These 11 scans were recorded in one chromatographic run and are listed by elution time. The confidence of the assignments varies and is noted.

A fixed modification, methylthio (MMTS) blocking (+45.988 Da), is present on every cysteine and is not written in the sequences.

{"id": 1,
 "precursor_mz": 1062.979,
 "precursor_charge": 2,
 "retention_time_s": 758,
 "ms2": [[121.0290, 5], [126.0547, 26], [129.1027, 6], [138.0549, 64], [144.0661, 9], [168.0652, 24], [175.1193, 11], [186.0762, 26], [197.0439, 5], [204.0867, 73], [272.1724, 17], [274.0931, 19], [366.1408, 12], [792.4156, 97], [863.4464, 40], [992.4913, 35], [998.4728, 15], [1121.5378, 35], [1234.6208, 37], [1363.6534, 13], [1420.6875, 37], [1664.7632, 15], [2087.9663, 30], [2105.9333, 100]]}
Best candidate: QTETDEGELEEAPHATNPR as its M+1 isotope
Match confidence: 98%
Also possible: none
Mods: none
Formula: C86H134N26O37
Residues whose order the peaks leave open: Q1-T4, D5-E6, P13-N17
Explained peaks: 792.4156 = y7, 863.4464 = y8, 1420.6875 = y13, 1234.6208 = y11, 992.4913 = y9, 1121.5378 = y10, 272.1724 = y2, 1664.7632 = y15, 1363.6534 = y12, 175.1193 = y1

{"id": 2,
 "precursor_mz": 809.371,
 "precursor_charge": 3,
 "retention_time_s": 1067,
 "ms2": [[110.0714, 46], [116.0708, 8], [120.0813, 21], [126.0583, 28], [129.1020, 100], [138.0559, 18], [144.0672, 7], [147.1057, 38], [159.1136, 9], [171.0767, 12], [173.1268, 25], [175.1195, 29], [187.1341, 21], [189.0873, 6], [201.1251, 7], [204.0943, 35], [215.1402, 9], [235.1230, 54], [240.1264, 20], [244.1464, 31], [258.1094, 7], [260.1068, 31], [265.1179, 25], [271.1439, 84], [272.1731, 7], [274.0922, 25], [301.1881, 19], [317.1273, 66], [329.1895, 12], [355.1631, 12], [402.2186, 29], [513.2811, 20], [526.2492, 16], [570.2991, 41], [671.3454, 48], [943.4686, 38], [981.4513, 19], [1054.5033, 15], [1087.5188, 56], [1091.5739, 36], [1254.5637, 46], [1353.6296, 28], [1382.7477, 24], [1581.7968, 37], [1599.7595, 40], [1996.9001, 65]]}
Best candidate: MQGLP[Oxidation]GPSGPSGEQGSSGQTGPSGPR
Match confidence: 80%
Also possible: MQGLPGP[Oxidation]SGPSGEQGSSGQTGPSGPR - 5%; MQGLPGPSGP[Oxidation]SGEQGSSGQTGPSGPR - 5%
These differ only in where the modification sits.
Explained peaks, taking the likeliest candidate: 317.1273 = b3, 1996.9001 = y22, 1087.5188 = y12, 671.3454 = y7, 570.2991 = y6, 943.4686 = y10, 260.1068 = b2, 175.1195 = y1, 513.2811 = y5, 329.1895 = y3, 355.1631 = int(P[Oxidation]GPS), 272.1731 = y2

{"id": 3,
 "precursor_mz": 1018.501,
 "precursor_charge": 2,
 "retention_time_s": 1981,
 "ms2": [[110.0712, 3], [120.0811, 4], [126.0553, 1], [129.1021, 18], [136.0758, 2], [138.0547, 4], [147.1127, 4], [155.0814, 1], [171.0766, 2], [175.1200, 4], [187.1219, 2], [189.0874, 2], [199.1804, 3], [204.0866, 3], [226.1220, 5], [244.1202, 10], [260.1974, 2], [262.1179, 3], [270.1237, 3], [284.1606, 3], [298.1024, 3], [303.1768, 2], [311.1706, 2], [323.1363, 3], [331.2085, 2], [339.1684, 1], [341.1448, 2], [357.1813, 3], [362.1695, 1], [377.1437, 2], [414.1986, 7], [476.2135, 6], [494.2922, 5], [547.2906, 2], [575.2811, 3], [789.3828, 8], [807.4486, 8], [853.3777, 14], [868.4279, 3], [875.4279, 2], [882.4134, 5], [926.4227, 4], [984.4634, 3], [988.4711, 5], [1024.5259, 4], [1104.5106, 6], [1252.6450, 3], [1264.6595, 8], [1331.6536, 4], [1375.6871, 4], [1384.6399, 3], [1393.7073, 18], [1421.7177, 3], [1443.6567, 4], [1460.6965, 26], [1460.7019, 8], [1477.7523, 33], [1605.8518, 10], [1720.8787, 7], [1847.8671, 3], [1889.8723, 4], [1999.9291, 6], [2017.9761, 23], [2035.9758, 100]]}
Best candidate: EADDKPQDLSEKADSFIK
Match confidence: 90%
Also possible: none
Mods: none
Formula: C87H138N22O34
Residues whose order the peaks leave open: E1-D3, P6-Q7, D8-L9, S10-D14, S15-F16
Explained peaks: 2035.9758 = p, 1477.7523 = y13, 129.1021 = y1-H2O, 1605.8518 = y14, 1460.7019 = y13-NH3, 1720.8787 = y15, 494.2922 = y4, 120.0811 = immonium F, 1889.8723 = b17, 147.1127 = y1, 1024.5259 = y9, 1252.6450 = y11, 298.1024 = b3-H2O, 260.1974 = y2

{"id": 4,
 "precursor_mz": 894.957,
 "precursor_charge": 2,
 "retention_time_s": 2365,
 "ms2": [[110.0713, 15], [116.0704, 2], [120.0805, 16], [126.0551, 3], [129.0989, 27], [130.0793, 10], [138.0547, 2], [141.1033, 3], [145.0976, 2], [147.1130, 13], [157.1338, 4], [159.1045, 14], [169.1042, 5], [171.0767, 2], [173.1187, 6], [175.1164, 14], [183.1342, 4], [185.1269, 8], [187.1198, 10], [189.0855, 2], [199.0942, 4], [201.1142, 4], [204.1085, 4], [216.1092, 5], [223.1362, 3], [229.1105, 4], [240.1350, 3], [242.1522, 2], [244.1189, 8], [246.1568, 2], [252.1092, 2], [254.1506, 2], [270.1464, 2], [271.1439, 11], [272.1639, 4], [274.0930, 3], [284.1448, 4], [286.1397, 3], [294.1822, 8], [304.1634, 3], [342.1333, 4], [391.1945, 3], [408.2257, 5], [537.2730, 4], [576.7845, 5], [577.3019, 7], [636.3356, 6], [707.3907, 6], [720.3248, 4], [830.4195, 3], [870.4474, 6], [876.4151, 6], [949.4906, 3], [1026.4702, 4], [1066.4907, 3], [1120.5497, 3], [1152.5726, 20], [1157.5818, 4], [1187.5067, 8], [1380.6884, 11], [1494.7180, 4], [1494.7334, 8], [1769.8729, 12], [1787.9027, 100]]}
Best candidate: KRYEAIEFDVENFK as its M+1 isotope
Match confidence: 99%
Also possible: none
Mods: none
Formula: C82H122N20O25
Residues whose order the peaks leave open: R2-E4, A5-D9
Explained peaks: 1787.9027 = p, 1152.5726 = b9, 120.0805 = immonium F, 147.1130 = y1, 1380.6884 = b11, 294.1822 = y2, 577.3019 = b4, 636.3356 = y5, 576.7845 = b9++, 408.2257 = y3, 1494.7180 = b12, 537.2730 = y4, 391.1945 = y3-NH3, 830.4195 = y13++

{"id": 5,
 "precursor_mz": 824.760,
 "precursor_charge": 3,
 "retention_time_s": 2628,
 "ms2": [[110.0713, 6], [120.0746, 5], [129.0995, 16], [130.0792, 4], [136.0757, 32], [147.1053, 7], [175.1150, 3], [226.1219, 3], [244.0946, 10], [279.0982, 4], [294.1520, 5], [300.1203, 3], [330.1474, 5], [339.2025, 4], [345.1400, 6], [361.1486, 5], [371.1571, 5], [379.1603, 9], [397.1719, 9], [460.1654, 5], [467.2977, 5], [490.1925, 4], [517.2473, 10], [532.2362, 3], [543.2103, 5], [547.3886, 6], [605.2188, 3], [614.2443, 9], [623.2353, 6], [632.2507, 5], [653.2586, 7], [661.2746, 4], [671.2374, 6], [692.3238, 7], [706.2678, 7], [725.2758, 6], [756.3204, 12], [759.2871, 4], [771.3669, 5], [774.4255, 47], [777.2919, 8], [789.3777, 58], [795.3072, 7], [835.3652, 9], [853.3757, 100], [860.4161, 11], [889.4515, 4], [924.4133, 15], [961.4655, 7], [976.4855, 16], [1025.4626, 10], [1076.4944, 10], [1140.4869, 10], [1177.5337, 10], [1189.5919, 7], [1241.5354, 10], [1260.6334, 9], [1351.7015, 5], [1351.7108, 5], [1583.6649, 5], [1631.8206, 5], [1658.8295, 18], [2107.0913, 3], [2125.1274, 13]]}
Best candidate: VTMPISAKPWVADVSDPQFVAGR as its M+1 isotope
Match confidence: 60%
Also possible: none
Explained peaks: 774.4255 = y7, 976.4855 = y9, 889.4515 = y8

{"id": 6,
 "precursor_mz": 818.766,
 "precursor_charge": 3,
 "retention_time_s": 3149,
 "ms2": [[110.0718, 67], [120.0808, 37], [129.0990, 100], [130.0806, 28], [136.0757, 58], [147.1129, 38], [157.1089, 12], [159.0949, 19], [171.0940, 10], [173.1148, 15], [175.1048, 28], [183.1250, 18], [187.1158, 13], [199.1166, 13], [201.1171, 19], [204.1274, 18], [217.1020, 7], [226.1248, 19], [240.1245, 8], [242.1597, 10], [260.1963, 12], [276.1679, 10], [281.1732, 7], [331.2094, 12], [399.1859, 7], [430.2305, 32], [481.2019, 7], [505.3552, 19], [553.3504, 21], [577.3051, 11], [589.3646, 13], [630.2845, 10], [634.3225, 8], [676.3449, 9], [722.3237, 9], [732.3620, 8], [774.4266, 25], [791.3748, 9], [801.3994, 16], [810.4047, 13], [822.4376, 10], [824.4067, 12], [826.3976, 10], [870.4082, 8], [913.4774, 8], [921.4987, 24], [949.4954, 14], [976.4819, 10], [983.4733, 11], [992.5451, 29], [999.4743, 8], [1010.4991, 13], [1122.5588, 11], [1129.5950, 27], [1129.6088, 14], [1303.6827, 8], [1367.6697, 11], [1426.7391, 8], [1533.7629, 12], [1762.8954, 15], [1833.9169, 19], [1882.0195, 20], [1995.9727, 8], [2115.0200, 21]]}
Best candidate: GASDNKGPVLAW[Oxidation]LHAVEAYQALK
Match confidence: 35%
Also possible: none
Explained peaks: 110.0718 = immonium H, 136.0757 = immonium Y, 147.1129 = y1, 992.5451 = y9, 1129.5950 = y10, 921.4987 = y8, 1882.0195 = y17, 260.1963 = y2, 1533.7629 = b15, 822.4376 = y7, 630.2845 = b7, 826.3976 = b9, 1426.7391 = y12-H2O, 1995.9727 = b19

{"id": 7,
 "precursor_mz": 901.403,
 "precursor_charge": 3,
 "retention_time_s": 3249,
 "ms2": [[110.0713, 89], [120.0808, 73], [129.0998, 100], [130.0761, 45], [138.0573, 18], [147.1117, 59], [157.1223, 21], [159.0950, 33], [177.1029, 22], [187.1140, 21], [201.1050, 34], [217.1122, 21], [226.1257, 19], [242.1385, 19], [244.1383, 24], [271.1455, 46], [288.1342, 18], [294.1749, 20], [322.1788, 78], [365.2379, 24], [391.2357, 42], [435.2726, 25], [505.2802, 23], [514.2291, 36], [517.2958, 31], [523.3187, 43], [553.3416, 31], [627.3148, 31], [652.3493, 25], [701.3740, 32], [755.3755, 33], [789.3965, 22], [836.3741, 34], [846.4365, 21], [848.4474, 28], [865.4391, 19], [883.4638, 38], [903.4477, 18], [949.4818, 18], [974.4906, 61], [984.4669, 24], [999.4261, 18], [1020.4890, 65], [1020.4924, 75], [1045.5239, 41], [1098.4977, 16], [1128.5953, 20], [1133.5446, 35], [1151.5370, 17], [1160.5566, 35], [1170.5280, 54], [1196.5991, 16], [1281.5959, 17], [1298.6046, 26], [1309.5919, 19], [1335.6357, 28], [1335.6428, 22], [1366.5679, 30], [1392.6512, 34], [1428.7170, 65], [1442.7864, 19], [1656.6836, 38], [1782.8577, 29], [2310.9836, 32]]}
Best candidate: AIHIHEFGDLSDGCDAAGGHFNPFK as its M+1 isotope
Match confidence: 99%
Also possible: none
Mods: only the fixed ones
Formula: C119H169N33O36S2
Residues whose order the peaks leave open: A1-I4, H5-E6, G8-D9, L10-D12, P23-F24
Explained peaks: 110.0713 = immonium H, 120.0808 = immonium F, 1020.4890 = b9, 974.4906 = y9, 147.1117 = y1, 391.2357 = y3, 1045.5239 = y10, 1656.6836 = b15, 1160.5566 = y11, 1392.6512 = b13, 701.3740 = b6, 2310.9836 = b22, 1366.5679 = y13, 1335.6357 = b12, 848.4474 = b7, 652.3493 = y5, 435.2726 = b4, 505.2802 = y4, 789.3965 = y6, 846.4365 = y7, 903.4477 = y8

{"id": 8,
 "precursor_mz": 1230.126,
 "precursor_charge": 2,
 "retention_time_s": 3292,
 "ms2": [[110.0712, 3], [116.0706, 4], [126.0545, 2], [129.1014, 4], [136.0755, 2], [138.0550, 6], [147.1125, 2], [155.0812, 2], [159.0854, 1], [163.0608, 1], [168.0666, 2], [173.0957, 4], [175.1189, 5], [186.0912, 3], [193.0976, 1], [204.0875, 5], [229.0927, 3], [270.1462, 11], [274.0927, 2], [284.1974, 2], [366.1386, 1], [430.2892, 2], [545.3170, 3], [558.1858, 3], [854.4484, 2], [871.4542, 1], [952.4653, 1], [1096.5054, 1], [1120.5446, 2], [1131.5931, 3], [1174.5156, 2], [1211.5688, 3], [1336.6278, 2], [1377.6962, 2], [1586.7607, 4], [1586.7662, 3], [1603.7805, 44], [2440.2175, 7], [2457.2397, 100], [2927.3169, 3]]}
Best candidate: VIAINVEDPEANAFNSIDDVRR as its M+2 isotope
Match confidence: 90%
Also possible: none
Mods: none
Formula: C105H169N31O37
Residues whose order the peaks leave open: V1-A3, I4-D8, P9-E10, A11-D18, V20-R21
Explained peaks: 2457.2397 = p, 1603.7805 = y14, 175.1189 = y1, 1586.7607 = y14-NH3, 545.3170 = y4, 430.2892 = y3, 284.1974 = b3, 1377.6962 = y12

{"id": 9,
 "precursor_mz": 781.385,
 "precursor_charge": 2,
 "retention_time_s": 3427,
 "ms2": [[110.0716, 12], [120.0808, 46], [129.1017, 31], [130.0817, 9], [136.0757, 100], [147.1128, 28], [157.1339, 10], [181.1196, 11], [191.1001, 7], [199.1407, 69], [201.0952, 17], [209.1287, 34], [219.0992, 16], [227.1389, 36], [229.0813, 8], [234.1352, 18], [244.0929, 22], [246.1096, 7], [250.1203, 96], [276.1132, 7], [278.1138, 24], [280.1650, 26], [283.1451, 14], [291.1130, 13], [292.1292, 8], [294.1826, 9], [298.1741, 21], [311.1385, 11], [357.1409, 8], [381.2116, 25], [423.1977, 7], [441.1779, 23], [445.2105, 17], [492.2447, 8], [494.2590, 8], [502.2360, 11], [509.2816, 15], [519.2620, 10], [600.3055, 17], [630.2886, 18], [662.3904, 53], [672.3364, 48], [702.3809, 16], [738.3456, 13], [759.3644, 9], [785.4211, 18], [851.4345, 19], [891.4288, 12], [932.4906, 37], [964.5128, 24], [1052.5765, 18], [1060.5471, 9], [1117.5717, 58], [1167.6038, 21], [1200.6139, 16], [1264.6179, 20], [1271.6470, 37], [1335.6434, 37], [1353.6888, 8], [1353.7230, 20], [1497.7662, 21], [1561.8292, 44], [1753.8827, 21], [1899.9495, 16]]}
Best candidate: [Delta:H(2)C(2)]-VTAM[Oxidation]GQFIYQFSK
Match confidence: 80%
Also possible: none
Explained peaks: 136.0757 = immonium Y, 199.1407 = a2, 1117.5717 = y9, 672.3364 = y5, 120.0808 = immonium F, 1271.6470 = y11-CH4SO, 1335.6434 = y11, 932.4906 = y7, 227.1389 = b2, 209.1287 = b2-H2O, 129.1017 = y1-H2O, 147.1128 = y1, 280.1650 = b3-H2O, 381.2116 = y3, 298.1741 = b3, 1264.6179 = y10, 785.4211 = y6, 630.2886 = b6, 445.2105 = b4, 1200.6139 = y10-CH4SO, 502.2360 = b5, 1060.5471 = y8, 292.1292 = int(YQ), 492.2447 = y4-NH3

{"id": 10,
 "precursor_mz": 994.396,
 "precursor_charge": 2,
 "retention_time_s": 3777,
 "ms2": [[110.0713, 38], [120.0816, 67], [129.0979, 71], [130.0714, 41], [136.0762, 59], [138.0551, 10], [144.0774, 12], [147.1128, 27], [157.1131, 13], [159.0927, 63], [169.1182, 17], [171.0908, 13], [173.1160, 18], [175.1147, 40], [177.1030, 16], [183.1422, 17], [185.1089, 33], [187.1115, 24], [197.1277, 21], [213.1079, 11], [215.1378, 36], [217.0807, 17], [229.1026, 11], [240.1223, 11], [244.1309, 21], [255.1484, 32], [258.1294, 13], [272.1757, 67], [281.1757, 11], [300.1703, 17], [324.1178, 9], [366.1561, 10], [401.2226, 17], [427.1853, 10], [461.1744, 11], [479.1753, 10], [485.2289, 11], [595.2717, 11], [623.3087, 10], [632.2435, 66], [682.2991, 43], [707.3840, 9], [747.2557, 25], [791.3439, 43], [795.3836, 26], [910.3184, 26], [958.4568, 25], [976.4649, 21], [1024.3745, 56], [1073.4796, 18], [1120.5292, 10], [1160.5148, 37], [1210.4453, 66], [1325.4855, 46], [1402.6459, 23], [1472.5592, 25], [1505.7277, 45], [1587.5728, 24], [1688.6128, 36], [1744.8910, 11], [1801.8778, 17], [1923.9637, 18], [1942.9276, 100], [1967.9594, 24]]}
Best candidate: WLTDFDWNYDGNHCR
Match confidence: 99%
Also possible: none
Mods: only the fixed ones
Formula: C88H114N24O26S2
Residues whose order the peaks leave open: W1-L2, G11-N12, C14-R15
Explained peaks: 272.1757 = a2, 120.0816 = immonium F, 632.2435 = y5, 1210.4453 = y9, 159.0927 = immonium W, 136.0762 = immonium Y, 1024.3745 = y8, 1325.4855 = y10, 110.0713 = immonium H, 1688.6128 = y13, 215.1378 = int(LT), 910.3184 = y7, 747.2557 = y6, 1472.5592 = y11, 1587.5728 = y12, 197.1277 = int(LT-H2O), 217.0807 = int(TD), 300.1703 = b2, 401.2226 = b3, 461.1744 = y3, 479.1753 = int(TDFD), 324.1178 = y2

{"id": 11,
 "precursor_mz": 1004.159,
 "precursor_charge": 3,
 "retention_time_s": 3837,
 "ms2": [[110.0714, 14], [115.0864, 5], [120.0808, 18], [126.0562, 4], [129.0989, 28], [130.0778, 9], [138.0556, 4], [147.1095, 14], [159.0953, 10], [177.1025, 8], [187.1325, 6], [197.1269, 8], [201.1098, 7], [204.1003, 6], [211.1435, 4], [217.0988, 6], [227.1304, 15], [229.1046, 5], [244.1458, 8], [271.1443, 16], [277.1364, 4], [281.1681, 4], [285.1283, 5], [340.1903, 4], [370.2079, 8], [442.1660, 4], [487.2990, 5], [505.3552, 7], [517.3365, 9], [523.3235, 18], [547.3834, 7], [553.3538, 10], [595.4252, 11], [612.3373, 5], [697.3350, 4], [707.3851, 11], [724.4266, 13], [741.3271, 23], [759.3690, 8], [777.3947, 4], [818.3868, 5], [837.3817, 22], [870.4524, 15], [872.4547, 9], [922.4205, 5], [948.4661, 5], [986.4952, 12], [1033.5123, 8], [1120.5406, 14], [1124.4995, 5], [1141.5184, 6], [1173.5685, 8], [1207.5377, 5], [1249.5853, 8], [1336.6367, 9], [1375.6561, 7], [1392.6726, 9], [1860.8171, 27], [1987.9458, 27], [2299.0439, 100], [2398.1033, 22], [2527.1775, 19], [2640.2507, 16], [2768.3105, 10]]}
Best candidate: LQQLEVPVLEPQACSQYYPDRTTER as its M+1 isotope
Match confidence: 60%
Also possible: none
Explained peaks: 2299.0439 = y19, 1860.8171 = y15, 2398.1033 = y20, 2527.1775 = y21, 2640.2507 = y22, 2768.3105 = y23, 370.2079 = b3, 759.3690 = y6-H2O, 1375.6561 = y23-H2O++, 1141.5184 = y19-NH3++, 612.3373 = b5, 777.3947 = y6, 340.1903 = int(LEP)

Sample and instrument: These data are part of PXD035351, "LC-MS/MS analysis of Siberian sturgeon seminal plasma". This one is from Acipenser baerii. Recorded for this sample: material: seminal plasma; treatment: LH-RH injection. Digestion was done with trypsin. Measurements were performed with Orbitrap Exploris 480 as the instrument.